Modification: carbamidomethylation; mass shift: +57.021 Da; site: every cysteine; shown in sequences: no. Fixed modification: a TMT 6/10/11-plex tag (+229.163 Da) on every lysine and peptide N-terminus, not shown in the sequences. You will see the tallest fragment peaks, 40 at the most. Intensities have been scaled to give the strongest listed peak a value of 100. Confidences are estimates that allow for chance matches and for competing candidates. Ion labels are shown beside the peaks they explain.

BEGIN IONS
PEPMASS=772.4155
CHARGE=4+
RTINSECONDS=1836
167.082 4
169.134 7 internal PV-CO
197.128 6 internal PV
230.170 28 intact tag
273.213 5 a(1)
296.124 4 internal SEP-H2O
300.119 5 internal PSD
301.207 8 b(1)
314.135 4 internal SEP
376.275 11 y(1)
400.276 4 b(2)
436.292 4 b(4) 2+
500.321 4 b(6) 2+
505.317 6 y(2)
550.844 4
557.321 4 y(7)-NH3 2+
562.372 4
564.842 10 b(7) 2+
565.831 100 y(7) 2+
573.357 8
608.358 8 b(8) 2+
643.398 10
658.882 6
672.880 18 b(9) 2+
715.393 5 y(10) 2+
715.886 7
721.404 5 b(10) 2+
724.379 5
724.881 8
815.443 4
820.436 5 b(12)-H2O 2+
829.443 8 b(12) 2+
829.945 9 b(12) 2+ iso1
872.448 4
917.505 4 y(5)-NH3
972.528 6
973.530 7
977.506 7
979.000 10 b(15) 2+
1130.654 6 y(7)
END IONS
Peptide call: AVNKAGESEPSEPSDPVLCREK 99%
Modifications: only the fixed ones | Calculated mass: 3085.6322 Da | Precursor error: +0.2 ppm | Matched intensity: 77% | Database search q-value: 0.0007 | Protein match: Titin (Ttn, A2ASS6) | Residues: 15848-15869 | Precursor neutral mass: 3085.633 Da

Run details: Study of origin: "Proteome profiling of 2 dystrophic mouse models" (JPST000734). Origin (species): Mus musculus. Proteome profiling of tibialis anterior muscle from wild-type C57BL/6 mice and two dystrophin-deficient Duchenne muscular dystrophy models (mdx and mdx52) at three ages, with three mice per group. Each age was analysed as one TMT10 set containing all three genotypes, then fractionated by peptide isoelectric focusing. Experimental condition: strain: C57BL/6 background; material: tibialis anterior muscle; health: mixed: healthy and Duchenne muscular dystrophy models; multiplexed genotypes: wild type, mdx, mdx52 (3 mice each); fraction: IEF fraction 59. enzyme=trypsin. Instrument: Q Exactive (fragmentation by HCD).